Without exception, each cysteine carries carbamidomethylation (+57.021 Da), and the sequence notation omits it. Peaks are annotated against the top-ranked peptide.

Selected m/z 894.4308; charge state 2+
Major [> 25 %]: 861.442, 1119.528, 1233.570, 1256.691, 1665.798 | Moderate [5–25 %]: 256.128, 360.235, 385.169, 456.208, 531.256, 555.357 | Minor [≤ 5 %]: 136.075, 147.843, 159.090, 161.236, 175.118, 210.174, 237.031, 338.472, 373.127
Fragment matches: 175.118 = y(1) | 360.235 = y(3) | 861.442 = y(7) | 1119.528 = y(9) | 1233.570 = y(10) | 256.128 = b(2) | 385.169 = b(3) | 456.208 = b(4) | 159.090 = Imm-W
Top candidate: (+27.99)-LNEAVNEEWLSDKGR
Confidence: 85%
Not ruled out: -
Mods: formylation on the N-terminus | Elemental formula: C76H118N22O28 | Matched intensity: 66% | Observed mass: 1786.847 Da

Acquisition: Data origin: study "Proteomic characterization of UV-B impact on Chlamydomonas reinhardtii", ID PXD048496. The origin of the sample is Chlamydomonas reinhardtii. The digesting enzyme was trypsin. The spectra were recorded on Q Exactive HF.